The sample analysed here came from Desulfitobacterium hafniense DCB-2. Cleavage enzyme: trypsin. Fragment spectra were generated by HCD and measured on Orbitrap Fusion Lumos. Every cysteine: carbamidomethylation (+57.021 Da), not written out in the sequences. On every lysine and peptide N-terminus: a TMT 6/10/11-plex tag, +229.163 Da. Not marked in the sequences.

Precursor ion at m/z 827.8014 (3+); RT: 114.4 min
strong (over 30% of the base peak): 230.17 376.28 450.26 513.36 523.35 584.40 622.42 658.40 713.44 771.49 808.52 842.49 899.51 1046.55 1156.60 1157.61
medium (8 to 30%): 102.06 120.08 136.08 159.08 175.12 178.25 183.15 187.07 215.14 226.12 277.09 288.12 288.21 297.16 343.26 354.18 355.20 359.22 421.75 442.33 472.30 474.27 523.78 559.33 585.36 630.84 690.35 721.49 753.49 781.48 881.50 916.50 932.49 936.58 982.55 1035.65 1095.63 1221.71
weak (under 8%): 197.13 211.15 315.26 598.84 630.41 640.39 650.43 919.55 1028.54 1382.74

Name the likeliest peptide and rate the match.
1) LVAAEEGM[Oxidation]LTGEVQSVVFK (prob. 0.99)

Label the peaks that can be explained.
376.28 → y1
523.35 → y2
622.42 → y3
721.49 → y4
808.52 → y5
936.58 → y6
1035.65 → y7
1221.71 → y9
343.26 → b1
442.33 → b2
513.36 → b3
584.40 → b4
713.44 → b5
842.49 → b6
899.51 → b7
1046.55 → b8
919.55 → y6-17
881.50 → b7-18
982.55 → b8-64
1028.54 → b8-18
1095.63 → b9-64
1382.74 → b12-64
315.26 → a1
159.08 → int. TG
187.07 → int. EG
197.13 → int. LT-18
215.14 → int. LT
288.12 → int. TGE
102.06 → E immonium
120.08 → F immonium
230.17 → tag ion

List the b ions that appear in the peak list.
b1, b2, b3, b4, b5, b6, b7 and b8.